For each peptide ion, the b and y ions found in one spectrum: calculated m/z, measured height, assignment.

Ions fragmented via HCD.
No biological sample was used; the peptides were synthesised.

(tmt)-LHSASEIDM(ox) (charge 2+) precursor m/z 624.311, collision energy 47
166.053 83 y1
281.080 31 y2
319.695 14 b4++
343.254 100 b1
363.211 13 b5++
480.313 83 b2
567.345 50 b3
638.382 37 b4
725.414 32 b5
854.457 14 b6

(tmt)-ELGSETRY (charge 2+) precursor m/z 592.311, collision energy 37
182.081 15 y1
338.182 4 y2
359.213 48 b1
439.230 78 y3
472.297 20 b2
501.775 23 b7++
529.318 24 b3
568.273 2 y4
616.350 46 b4
655.305 4 y5
712.326 18 y6
745.393 100 b5
825.410 38 y7
846.441 23 b6

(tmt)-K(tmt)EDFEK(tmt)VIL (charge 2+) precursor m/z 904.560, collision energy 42
554.308 4 b5++
587.428 37 b1
701.512 21 y4
716.471 33 b2
732.937 83 b6++
782.471 33 b7++
831.498 100 b3
839.013 8 b8++
977.623 18 y6
978.566 21 b4
1092.650 6 y7
1107.609 46 b5
1221.693 6 y8

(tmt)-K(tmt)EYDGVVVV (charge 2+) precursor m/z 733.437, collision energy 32
217.155 6 y2
497.784 27 b4++
526.295 14 b5++
575.829 67 b6++
625.363 100 b7++
674.897 40 b8++
994.561 1 b4
1051.582 1 b5
1150.651 5 b6
1249.719 3 b7

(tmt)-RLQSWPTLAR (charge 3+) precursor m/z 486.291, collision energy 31
175.119 54 y1
193.639 8 b1++
246.156 3 y2
250.181 2 b2++
279.174 26 y5++
314.211 6 b3++
357.727 17 b4++
359.240 6 y3
386.271 1 b1
450.766 24 b5++
460.288 16 y4
499.355 4 b2
549.817 47 b7++
557.341 100 y5
606.359 42 b8++
641.877 34 b9++
714.446 6 b4
743.420 13 y6
830.452 8 y7
900.525 7 b5
958.510 3 y8
1071.595 2 y9
1098.626 5 b7

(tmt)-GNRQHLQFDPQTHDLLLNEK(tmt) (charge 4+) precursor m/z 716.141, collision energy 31
376.276 18 y1
505.318 12 y2
619.361 41 y3
635.317 100 b14+++
663.349 76 b9++
673.012 65 b15+++
710.706 47 b16+++
732.445 41 y4
748.401 6 b17+++
768.933 18 y11++
775.905 12 b11++
826.429 6 b12++
845.529 18 y5
958.613 12 y6
1073.640 12 y7

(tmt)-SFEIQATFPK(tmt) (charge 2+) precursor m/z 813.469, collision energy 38
317.202 30 b1
376.276 46 y1
464.271 14 b2
473.328 100 y2
593.313 67 b3
620.397 18 y3
706.397 31 b4
721.445 12 y4
792.482 15 y5
834.456 28 b5
905.493 24 b6
920.540 11 y6
1006.541 15 b7

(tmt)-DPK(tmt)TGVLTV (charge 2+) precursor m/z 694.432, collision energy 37
118.086 1 y1
219.134 15 y2
332.218 1 y3
345.197 97 b1
450.781 9 b4++
479.292 41 b5++
528.826 100 b6++
585.368 70 b7++
635.892 28 b8++
799.508 1 b3
957.577 2 b5
1043.666 26 y8
1056.645 3 b6
1169.729 1 b7

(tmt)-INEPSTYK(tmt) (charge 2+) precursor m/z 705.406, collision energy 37
343.254 43 b1
376.276 40 y1
457.297 30 b2
539.339 19 y2
586.340 59 b3
640.387 12 y3
683.393 9 b4
727.419 8 y4
770.425 5 b5
824.472 100 y5
871.472 8 b6
953.514 9 y6
1034.536 7 b7
1067.557 41 y7

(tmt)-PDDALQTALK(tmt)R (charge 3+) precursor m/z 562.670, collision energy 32
175.119 29 y1
358.753 4 y4++
442.250 29 b2
473.306 6 y6++
557.277 45 b3
565.366 100 y8++
622.880 57 y9++
628.314 27 b4
645.461 2 y3
680.393 24 y10++
716.498 4 y4
741.398 24 b5
756.445 55 b10++
817.546 6 y5
869.457 10 b6
945.604 6 y6
1041.541 4 b8

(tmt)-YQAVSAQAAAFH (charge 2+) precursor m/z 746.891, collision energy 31
156.077 100 y1
303.145 39 y2
374.182 15 y3
393.234 7 b1
445.219 8 y4
516.257 6 y5
521.292 10 b2
592.329 14 b3
644.315 1 y6
691.398 34 b4
778.430 17 b5
802.384 2 y8
849.467 14 b6
977.525 17 b7
1048.562 16 b8
1119.600 21 b9
1190.637 25 b10
1337.705 9 b11

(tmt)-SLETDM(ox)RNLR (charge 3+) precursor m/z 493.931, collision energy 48
175.119 91 y1
279.677 16 y4++
288.203 23 y2
317.202 100 b1
402.246 38 y3
430.286 55 b2
559.329 36 b3
660.377 6 b4
775.404 17 b5

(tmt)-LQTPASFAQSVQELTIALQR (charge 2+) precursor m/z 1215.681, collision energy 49
175.119 30 y1
303.178 5 y2
343.254 100 b1
416.262 3 y3
471.313 78 b2
487.299 7 y4
572.361 32 b3
600.383 5 y5
701.430 5 y6
740.450 11 b5
814.515 7 y7
827.482 17 b6
943.557 2 y8
974.551 10 b7
1045.588 9 b8
1071.616 2 y9
1170.684 2 y10
1173.646 2 b9
1257.716 2 y11
1260.679 2 b10